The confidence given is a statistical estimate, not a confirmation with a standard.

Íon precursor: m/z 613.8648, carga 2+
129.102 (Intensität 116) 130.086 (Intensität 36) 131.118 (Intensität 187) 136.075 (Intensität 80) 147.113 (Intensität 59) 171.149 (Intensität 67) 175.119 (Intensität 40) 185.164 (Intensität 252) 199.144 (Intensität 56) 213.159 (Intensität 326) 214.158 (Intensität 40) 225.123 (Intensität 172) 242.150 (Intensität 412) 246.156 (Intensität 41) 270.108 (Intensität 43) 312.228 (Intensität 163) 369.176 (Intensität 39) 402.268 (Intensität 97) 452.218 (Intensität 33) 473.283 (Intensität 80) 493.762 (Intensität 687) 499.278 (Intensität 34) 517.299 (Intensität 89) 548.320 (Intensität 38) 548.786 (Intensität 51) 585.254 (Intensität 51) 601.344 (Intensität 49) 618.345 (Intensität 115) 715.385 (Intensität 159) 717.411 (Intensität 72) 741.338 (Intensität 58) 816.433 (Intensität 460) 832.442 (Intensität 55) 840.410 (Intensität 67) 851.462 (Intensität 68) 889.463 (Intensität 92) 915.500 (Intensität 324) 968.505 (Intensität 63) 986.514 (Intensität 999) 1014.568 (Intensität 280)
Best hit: LVVVTNQAGVAR (0.99)
Mods: none
Theoretical neutral mass: 1225.7143 Da
Error: +0.6 ppm
Matched intensity: 37%
Backbone bonds with an ion: 8 of 11
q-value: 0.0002
Measured neutral mass: 1225.715 Da
Peak labels: y1 = 175.12, a2 = 185.16, b2 = 213.16, y2 = 246.16, b3 = 312.23, y5 = 473.28, y10-NH3++ = 499.28, y11-H2O++ = 548.32, y6 = 601.34, y7 = 715.39, y8 = 816.43, y9 = 915.50, y10 = 1014.57
Probable second peptide in the scan: IQPGDVTDGVVK [z=2] - y1 = 147.11, b2 = 242.15, y4 = 402.27, y5 = 517.30, y6 = 618.35, y7 = 717.41, y8 = 832.44, y9 = 889.46, y10 = 986.51

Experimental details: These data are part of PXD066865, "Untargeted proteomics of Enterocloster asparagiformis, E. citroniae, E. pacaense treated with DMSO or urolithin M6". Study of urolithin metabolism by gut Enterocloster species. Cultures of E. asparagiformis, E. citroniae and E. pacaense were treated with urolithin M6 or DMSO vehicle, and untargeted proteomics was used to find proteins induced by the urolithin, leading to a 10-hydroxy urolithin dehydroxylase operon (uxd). Conditions of this sample: material: cell lysate; treatment: vehicle (DMSO); time: 4 h. The proteins were cleaved with trypsin. The instrument in this experiment was Orbitrap Fusion.